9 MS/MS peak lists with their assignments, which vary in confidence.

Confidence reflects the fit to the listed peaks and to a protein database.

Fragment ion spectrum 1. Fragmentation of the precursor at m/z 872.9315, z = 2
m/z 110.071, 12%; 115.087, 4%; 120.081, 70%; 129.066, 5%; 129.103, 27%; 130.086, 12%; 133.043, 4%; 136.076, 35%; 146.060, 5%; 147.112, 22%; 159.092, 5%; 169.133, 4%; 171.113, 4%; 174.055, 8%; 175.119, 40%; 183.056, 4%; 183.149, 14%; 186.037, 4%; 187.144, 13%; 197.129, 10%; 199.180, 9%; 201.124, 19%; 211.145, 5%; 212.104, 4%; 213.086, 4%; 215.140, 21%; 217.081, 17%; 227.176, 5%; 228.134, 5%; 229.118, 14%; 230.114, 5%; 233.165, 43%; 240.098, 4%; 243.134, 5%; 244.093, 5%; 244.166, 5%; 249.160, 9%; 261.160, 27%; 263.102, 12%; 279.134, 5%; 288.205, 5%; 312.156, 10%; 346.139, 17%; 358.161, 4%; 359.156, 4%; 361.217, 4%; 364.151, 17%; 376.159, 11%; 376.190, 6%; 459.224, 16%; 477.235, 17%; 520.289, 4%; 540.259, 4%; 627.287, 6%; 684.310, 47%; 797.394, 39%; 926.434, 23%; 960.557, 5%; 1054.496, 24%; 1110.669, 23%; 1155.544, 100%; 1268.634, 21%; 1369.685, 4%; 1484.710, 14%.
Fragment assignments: {"120.08": "immonium F", "159.09": "immonium W", "171.11": "int(IG)", "175.12": "y1", "187.14": "int(TI-CO)", "197.13": "int(TI-H2O)", "212.10": "int(TQ-H2O)", "215.14": "int(TI)", "217.08": "int(DT)", "230.11": "int(TQ)", "233.17": "a2", "243.13": "int(EI)", "261.16": "b2", "263.10": "int(FD)", "346.14": "int(FDT-H2O)", "359.16": "int(TQE)", "364.15": "int(FDT)", "376.16": "y2-NH3", "376.19": "b3", "459.22": "b4-H2O", "477.24": "b4", "540.26": "y3", "627.29": "y4", "684.31": "y5", "797.39": "y6", "926.43": "y7", "1054.50": "y8", "1155.54": "y9", "1268.63": "y10", "1369.69": "y11", "1484.71": "y12"}
Suggested sequence: IFDTITQEIGSFW(+31.99)R
Chance of being right: 90%
Formula: C80H117N19O25
Error: +0.9 ppm
Matched intensity: 68%
Backbone bonds with an ion: 11 of 13
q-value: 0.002

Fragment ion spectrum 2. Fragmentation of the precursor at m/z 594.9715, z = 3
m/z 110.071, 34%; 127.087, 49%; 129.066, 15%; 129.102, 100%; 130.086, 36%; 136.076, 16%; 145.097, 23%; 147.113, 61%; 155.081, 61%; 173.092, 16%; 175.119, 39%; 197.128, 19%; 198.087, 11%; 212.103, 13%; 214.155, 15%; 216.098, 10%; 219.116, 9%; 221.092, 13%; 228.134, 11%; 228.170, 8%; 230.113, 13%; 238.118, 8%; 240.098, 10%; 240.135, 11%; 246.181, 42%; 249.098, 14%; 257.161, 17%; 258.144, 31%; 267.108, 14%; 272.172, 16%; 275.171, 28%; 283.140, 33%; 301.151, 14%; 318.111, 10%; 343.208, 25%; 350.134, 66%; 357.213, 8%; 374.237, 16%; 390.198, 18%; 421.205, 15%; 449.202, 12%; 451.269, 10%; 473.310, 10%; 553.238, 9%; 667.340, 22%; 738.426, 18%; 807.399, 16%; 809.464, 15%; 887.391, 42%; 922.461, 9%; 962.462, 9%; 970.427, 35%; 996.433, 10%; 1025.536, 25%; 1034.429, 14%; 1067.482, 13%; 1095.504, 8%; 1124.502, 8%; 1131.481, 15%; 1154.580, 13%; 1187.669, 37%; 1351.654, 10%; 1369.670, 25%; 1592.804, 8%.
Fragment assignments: {"110.07": "immonium H", "129.10": "y1-H2O", "130.09": "y1-NH3", "145.10": "a2", "147.11": "y1", "155.08": "b2-H2O", "173.09": "b2", "198.09": "int(GGT-H2O)", "216.10": "int(GGT)", "228.13": "int(LGG)", "257.16": "y2-H2O", "258.14": "y2-NH3", "275.17": "y2", "283.14": "b3-H2O", "301.15": "b3", "357.21": "y3-NH3", "374.24": "y3", "473.31": "y4", "738.43": "y6", "809.46": "y7", "1025.54": "y9", "1154.58": "y10", "1351.65": "y13-H2O", "1369.67": "y13", "1592.80": "y15-H2O"}
Suggested sequence: ATQLGGTESEAHQVVQK
Chance of being right: 99%
Formula: C74H123N23O28
Error: +1.1 ppm
Matched intensity: 47%
Backbone bonds with an ion: 11 of 16
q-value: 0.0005
Specificity: one end was not made by the enzyme

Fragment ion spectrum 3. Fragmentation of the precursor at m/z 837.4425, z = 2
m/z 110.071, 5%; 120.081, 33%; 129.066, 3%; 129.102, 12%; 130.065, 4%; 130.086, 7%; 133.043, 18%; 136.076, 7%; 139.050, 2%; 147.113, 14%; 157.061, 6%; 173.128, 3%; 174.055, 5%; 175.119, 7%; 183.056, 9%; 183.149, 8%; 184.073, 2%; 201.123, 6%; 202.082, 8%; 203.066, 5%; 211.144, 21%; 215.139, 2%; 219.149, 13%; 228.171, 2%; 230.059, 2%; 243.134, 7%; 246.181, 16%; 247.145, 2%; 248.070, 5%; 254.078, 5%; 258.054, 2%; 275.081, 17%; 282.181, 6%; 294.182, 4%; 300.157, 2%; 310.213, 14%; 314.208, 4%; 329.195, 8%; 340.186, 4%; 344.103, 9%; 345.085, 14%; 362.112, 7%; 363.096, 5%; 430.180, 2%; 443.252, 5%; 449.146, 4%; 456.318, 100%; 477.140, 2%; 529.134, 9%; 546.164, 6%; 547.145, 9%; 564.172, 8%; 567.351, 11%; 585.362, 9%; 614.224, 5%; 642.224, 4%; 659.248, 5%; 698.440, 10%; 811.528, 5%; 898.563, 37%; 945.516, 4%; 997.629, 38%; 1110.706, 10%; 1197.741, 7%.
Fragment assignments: {"129.10": "y1-H2O", "130.09": "y1-NH3", "133.04": "immonium C(cam)", "147.11": "y1", "173.13": "int(SI-CO)", "183.15": "int(PL-CO)", "184.07": "b2-H2O", "201.12": "int(SI)", "202.08": "b2", "203.07": "int(N(+0.98)S)", "211.14": "int(PL)", "215.14": "int(LE-CO)", "228.17": "y2-H2O", "230.06": "int(SC(+57.02)-H2O)", "243.13": "int(LE)", "246.18": "y2", "248.07": "int(SC(+57.02))", "310.21": "int(PLV)", "314.21": "int(SLL)", "340.19": "int(LEP)", "344.10": "b3-H2O", "345.09": "b3-NH3", "362.11": "b3", "363.10": "int(SC(+57.02)N(+0.98))", "443.25": "int(SLLE)", "449.15": "a4", "456.32": "y4", "477.14": "b4", "546.16": "b5-H2O", "547.15": "b5-NH3", "564.17": "b5", "567.35": "y5-H2O", "585.36": "y5", "659.25": "b6-H2O", "698.44": "y6", "811.53": "y7", "898.56": "y8", "997.63": "y9", "1110.71": "y10", "1197.74": "y11"}
Suggested sequence: NSC(+57.02)N(+0.98)SIVSLLEPLVK
Chance of being right: 75%
Not ruled out: N(+0.98)SC(+57.02)NSIVSLLEPLVK, probability 25%
Positional isomers that this scan does not fully resolve.

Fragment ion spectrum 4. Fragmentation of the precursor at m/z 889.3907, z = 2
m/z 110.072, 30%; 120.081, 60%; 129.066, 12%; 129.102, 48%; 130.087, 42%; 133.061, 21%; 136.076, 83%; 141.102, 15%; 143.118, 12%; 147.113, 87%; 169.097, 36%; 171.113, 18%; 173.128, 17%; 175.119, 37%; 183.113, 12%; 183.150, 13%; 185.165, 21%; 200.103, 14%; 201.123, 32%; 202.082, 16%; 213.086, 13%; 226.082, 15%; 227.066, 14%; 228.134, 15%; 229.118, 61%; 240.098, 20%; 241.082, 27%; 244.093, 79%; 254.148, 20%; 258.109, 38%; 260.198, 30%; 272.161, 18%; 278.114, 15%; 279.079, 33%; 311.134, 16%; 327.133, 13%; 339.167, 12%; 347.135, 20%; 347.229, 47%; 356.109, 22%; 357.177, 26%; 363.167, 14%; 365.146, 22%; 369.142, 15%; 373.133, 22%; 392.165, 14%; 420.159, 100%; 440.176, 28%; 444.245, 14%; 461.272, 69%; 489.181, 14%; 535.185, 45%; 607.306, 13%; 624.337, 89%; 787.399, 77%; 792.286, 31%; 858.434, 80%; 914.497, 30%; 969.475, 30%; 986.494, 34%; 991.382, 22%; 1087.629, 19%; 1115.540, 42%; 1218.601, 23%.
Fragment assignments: {"129.10": "y1-H2O", "130.09": "y1-NH3", "136.08": "immonium Y", "147.11": "y1", "173.13": "int(SI-CO)", "183.11": "int(SI-H2O)", "200.10": "int(QA)", "201.12": "int(SI)", "202.08": "int(NS)", "229.12": "int(LD)", "240.10": "int(QE-H2O)", "244.09": "int(DQ)", "258.11": "int(QE)", "260.20": "y2", "278.11": "int(YN)", "279.08": "a2", "327.13": "int(YY)", "347.14": "int(YNS-H2O)", "347.23": "y3", "357.18": "int(LDQ)", "363.17": "int(QAY)", "365.15": "int(YNS)", "373.13": "int(DQE)", "392.17": "a3", "420.16": "b3", "444.25": "y4-NH3", "461.27": "y4", "535.19": "b4", "607.31": "y5-NH3", "624.34": "y5", "787.40": "y6", "792.29": "b6", "858.43": "y7", "969.48": "y8-NH3", "986.49": "y8", "991.38": "b8", "1115.54": "y9"}
Suggested sequence: C(+39.99)YLDQEQAYYNSIK
Chance of being right: 70%
Not ruled out: something else, probability 30%

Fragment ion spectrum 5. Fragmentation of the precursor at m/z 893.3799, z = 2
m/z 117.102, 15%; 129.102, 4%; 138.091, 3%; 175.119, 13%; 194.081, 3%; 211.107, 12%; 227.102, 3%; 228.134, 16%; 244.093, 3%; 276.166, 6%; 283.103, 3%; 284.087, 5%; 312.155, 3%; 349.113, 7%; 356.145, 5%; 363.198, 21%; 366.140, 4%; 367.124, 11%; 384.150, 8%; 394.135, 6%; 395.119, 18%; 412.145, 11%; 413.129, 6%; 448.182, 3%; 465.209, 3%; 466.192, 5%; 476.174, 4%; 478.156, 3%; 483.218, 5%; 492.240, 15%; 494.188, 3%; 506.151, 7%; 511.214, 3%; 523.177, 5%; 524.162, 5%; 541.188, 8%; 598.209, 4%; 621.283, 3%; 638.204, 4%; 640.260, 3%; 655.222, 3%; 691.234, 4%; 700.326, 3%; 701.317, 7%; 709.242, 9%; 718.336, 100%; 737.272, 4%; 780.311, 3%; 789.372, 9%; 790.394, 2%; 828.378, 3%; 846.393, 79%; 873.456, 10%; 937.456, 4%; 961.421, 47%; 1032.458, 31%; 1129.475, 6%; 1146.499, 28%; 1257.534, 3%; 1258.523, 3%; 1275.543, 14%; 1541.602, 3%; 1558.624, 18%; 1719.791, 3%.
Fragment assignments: {"175.12": "y1", "211.11": "b2-NH3", "227.10": "int(PE)", "228.13": "b2", "244.09": "int(EN)", "276.17": "y2", "283.10": "int(QD(-18.01)G)", "284.09": "int(D(-18.01)GE)", "356.15": "int(PEE)", "363.20": "y3", "412.15": "int(QD(-18.01)GE)", "413.13": "int(D(-18.01)GEE)", "483.22": "a5", "492.24": "y4", "494.19": "b5-NH3", "511.21": "b5", "621.28": "y5", "640.26": "b6", "700.33": "y6-H2O", "718.34": "y6", "737.27": "b7-NH3", "789.37": "y7", "828.38": "y8-H2O", "846.39": "y8", "961.42": "y9", "1032.46": "y10", "1129.48": "y11-NH3", "1146.50": "y11", "1257.53": "y12-H2O", "1258.52": "y12-NH3", "1275.54": "y12", "1541.60": "y15-NH3", "1558.62": "y15"}
Suggested sequence: VQD(-18.01)GEENADGAPEESTR
Chance of being right: 75%
Not ruled out: VQDGE(-18.01)ENADGAPEESTR, probability 15%
Positional isomers that this scan does not fully resolve.

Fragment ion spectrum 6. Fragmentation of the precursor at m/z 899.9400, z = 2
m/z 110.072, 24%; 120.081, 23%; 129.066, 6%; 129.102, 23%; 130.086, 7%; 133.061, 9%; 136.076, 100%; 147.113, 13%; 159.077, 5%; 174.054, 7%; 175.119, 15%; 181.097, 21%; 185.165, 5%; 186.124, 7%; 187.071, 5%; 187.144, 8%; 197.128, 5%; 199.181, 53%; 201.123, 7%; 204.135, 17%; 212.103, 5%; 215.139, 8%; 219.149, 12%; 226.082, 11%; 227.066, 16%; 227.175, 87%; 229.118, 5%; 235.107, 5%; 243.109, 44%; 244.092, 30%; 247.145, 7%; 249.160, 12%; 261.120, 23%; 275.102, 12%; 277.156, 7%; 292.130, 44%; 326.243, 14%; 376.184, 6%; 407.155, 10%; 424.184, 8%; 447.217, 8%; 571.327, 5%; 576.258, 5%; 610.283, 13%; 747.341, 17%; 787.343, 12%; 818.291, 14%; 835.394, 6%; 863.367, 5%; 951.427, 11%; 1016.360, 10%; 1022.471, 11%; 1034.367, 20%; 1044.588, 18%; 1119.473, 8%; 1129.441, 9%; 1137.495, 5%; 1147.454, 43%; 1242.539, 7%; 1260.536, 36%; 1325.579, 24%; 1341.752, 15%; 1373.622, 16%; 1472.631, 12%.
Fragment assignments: {"110.07": "immonium H", "120.08": "immonium F", "129.07": "int(AG)", "129.10": "y1-H2O", "130.09": "y1-NH3", "136.08": "immonium Y", "147.11": "y1", "159.08": "int(DA-CO)", "186.12": "y2-H2O", "187.07": "int(DA)", "199.18": "a2", "204.14": "y2", "219.15": "int(VF-CO)", "227.18": "b2", "235.11": "int(FS)", "244.09": "int(DAG)", "247.15": "int(VF)", "292.13": "int(YAG)", "326.24": "b3", "376.18": "y4", "407.16": "int(YAGD)", "447.22": "y5", "610.28": "y6", "747.34": "y7", "951.43": "y9", "1022.47": "y10", "1119.47": "y11-H2O", "1137.50": "y11", "1325.58": "y13", "1472.63": "y14"}
Suggested sequence: LLVFSTDAGFHYAGDGK picked at isotope +1
Chance of being right: 90%
Formula: C83H120N20O25
Matched intensity: 58%
Backbone bonds with an ion: 12 of 16
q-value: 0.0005

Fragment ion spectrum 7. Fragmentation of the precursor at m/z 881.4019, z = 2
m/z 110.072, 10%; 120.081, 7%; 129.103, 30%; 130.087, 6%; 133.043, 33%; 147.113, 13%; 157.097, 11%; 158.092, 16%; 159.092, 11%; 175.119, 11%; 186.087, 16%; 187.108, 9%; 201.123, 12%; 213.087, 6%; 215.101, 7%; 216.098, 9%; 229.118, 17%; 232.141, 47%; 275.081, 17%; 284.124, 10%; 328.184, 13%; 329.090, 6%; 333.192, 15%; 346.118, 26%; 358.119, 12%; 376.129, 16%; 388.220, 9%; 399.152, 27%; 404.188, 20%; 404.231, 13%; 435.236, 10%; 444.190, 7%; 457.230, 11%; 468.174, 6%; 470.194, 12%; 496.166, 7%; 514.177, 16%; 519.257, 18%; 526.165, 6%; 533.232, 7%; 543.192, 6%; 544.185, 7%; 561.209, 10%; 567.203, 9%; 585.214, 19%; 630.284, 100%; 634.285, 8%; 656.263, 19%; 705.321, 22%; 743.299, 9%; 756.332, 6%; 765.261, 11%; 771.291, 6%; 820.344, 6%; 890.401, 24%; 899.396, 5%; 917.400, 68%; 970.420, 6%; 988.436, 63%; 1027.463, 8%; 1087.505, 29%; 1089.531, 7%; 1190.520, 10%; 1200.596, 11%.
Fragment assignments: {"129.10": "y1-H2O", "130.09": "y1-NH3", "133.04": "immonium C(cam)", "147.11": "y1", "158.09": "a2", "159.09": "immonium W", "186.09": "b2", "284.12": "int(APD)", "329.09": "b3-NH3", "333.19": "y2", "346.12": "b3", "358.12": "int(C(+57.02)NT-H2O)", "376.13": "int(C(+57.02)NT)", "399.15": "int(PDAD)", "404.23": "y3", "514.18": "int(PDADD)", "519.26": "y4", "544.19": "b5-NH3", "561.21": "b5", "585.21": "int(PDADDA)", "634.29": "y5", "705.32": "y6", "756.33": "b7-NH3", "820.34": "y7", "899.40": "y8-H2O", "917.40": "y8", "970.42": "y9-H2O", "988.44": "y9", "1087.51": "y10", "1200.60": "y11"}
Suggested sequence: NAC(+57.02)NTLVAPDADDAWK picked at isotope +1
Chance of being right: 99%
Formula: C74H113N21O27S
Matched intensity: 53%
Backbone bonds with an ion: 13 of 15
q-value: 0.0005

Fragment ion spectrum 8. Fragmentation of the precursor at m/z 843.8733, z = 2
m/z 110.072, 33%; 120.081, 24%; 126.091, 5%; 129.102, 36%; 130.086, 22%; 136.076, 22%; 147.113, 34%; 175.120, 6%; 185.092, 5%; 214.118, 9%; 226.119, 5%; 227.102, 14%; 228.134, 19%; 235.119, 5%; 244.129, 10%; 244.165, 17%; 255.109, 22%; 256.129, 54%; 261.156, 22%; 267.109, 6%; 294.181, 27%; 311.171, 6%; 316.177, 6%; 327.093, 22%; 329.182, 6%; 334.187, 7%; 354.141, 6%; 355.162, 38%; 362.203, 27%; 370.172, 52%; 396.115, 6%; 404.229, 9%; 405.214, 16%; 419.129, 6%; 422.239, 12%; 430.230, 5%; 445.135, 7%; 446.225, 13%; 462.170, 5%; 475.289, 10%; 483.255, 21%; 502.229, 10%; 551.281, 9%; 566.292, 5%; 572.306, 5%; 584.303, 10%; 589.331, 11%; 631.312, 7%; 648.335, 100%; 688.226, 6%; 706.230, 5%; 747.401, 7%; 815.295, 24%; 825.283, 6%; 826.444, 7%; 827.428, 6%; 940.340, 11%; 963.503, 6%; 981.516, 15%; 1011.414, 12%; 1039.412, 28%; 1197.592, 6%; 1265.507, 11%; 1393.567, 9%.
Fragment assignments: {"110.07": "immonium H", "120.08": "immonium F", "129.10": "y1-H2O", "130.09": "y1-NH3", "136.08": "immonium Y", "147.11": "y1", "227.10": "int(PE)", "235.12": "int(HP)", "267.11": "int(EH)", "294.18": "y2", "327.09": "b4", "334.19": "int(HPV)", "354.14": "int(SEH)", "355.16": "int(PEQ)", "404.23": "y3-H2O", "405.21": "y3-NH3", "422.24": "y3", "502.23": "int(PEQF)", "551.28": "y4", "631.31": "y5-NH3", "648.34": "y5", "688.23": "b7-H2O", "706.23": "b7", "747.40": "y6", "825.28": "b8-H2O", "826.44": "y7-H2O", "827.43": "y7-NH3", "940.34": "b9", "963.50": "y8-H2O", "981.52": "y8", "1011.41": "a10", "1039.41": "b10", "1197.59": "y10", "1265.51": "b12", "1393.57": "b13"}
Suggested sequence: GN(-17.03)GDYSEHPVPEQFK
Chance of being right: 70%
Not ruled out: something else, probability 30%

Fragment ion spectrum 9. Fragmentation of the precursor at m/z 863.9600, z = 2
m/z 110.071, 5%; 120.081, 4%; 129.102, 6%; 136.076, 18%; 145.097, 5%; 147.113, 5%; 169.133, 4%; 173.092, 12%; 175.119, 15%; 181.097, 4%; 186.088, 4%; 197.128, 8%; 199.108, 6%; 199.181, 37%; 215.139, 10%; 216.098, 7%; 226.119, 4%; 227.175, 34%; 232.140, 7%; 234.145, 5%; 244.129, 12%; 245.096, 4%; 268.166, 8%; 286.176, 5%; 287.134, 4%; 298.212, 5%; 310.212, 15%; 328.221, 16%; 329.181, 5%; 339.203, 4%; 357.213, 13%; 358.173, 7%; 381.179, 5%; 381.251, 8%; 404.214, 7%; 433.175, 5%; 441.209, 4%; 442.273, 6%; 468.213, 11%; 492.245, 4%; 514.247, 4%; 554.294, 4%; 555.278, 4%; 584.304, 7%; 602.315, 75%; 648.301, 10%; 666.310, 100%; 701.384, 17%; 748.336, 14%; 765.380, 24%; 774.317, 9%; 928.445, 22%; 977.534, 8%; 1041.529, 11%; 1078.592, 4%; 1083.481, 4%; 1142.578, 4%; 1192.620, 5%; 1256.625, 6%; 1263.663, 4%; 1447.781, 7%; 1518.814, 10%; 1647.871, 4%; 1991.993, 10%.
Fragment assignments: {"129.10": "y1-H2O", "136.08": "immonium Y", "145.10": "int(TA-CO)", "147.11": "y1", "169.13": "int(VP-CO)", "173.09": "int(TA)", "181.10": "int(PT-H2O)", "186.09": "int(AN)", "197.13": "int(VP)", "199.11": "int(PT)", "199.18": "a2", "215.14": "int(LT)", "216.10": "int(NT)", "226.12": "int(TAA-H2O)", "227.18": "b2", "234.15": "y2", "244.13": "int(TAA)", "268.17": "int(LTA-H2O)", "286.18": "int(LTA)", "287.13": "int(ANT)", "310.21": "b3-H2O", "328.22": "b3", "329.18": "int(NTL)", "357.21": "int(LTAA)", "358.17": "int(TAAN)", "381.18": "y3", "381.25": "b4-H2O", "404.21": "y4-CH4SO", "433.18": "int(PTSM(+15.99))", "468.21": "y4", "492.25": "int(NTLY)", "602.32": "y6-CH4SO", "648.30": "y6-H2O", "666.31": "y6", "701.38": "y7-CH4SO", "765.38": "y7", "928.45": "y8", "977.53": "y9-CH4SO", "1041.53": "y9", "1142.58": "y10", "1192.62": "y11-CH4SO", "1256.63": "y11", "1263.66": "y12-CH4SO"}
Suggested sequence: ILTAANTLYVPTSM(+15.99)SK picked at isotope +1
Chance of being right: 99%
Formula: C76H128N18O25S
Matched intensity: 81%
Backbone bonds with an ion: 12 of 15
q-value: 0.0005

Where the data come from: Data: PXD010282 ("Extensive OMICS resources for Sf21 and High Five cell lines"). Species listed for the study: Spodoptera frugiperda and Trichoplusia ni. Protease used: trypsin. Note that fragments of known charge are reported as if singly charged.